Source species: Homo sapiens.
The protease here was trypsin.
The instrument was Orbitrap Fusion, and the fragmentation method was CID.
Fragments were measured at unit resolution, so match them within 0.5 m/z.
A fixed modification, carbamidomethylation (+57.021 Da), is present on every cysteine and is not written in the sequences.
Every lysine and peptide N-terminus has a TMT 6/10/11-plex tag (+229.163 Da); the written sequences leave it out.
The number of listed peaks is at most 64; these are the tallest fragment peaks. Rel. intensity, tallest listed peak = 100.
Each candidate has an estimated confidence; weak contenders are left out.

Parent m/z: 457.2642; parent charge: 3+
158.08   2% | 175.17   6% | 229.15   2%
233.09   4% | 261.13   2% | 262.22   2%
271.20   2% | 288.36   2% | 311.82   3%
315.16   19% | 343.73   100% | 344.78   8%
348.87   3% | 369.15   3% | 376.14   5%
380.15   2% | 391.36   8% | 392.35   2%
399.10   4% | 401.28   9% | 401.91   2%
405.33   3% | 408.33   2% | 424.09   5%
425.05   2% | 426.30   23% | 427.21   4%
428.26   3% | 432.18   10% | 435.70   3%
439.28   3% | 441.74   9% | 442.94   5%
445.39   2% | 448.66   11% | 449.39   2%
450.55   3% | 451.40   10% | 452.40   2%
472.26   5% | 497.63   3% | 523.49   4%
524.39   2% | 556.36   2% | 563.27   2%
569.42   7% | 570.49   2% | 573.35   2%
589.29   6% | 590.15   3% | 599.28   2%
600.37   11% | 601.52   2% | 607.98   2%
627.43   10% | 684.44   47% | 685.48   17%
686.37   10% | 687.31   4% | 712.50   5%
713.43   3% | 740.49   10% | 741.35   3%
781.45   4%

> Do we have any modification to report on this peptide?
No, there is none to report.

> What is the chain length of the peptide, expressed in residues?
Residues: 10.

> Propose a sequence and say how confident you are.
1. LLLDPYGGHR, near certain

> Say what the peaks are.
158.08 -> y1-NH3, 175.17 -> y1, 343.73 -> y6^2, 369.15 -> y3, 401.28 -> y7^2, 426.30 -> y4, 427.21 -> y4 iso1, 448.66 -> y8-H2O^2, 451.40 -> p-H2O^3, 569.42 -> b3, 570.49 -> b3 iso1, 589.29 -> y5, 684.44 -> b4, 685.48 -> b4 iso1, 781.45 -> b5

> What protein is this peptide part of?
Mediator of RNA polymerase II transcription subunit 13-like (MED13L, Q71F56), residues 1407 to 1416.